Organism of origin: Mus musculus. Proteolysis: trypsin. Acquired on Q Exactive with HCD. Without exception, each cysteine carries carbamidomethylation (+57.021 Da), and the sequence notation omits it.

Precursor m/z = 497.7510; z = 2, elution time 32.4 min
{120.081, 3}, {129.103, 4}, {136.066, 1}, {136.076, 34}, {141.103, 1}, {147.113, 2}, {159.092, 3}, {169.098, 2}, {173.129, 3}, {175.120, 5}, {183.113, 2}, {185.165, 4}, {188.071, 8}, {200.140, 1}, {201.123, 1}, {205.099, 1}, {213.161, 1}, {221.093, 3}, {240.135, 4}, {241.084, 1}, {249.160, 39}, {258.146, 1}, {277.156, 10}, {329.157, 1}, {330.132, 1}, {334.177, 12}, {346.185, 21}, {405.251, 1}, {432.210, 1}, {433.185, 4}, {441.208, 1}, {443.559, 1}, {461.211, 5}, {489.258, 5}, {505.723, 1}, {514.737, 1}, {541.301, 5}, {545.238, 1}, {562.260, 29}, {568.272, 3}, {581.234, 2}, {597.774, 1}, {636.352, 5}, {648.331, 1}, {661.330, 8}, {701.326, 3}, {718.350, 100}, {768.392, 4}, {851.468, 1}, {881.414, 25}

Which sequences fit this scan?
IYGVTDNGR - confident, 99%

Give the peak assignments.
immonium Y 136.076; VT-CO internal 173.129; y1 175.120; VT-H2O internal 183.113; VT internal 201.123; YG internal 221.093; GVT-H2O internal 240.135; a2 249.160; GVT internal 258.146; b2 277.156; y3-NH3 329.157; b3 334.177; y3 346.185; y8-H2O^2+ 432.210; y8^2+ 441.208; y4 461.211; y5-NH3 545.238; y5 562.260; y6 661.330; y7-NH3 701.326; y7 718.350; y8 881.414

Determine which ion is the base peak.
The m/z 718.350 peak is y7, meaning the last 7 residues (GVTDNGR), charge 1+.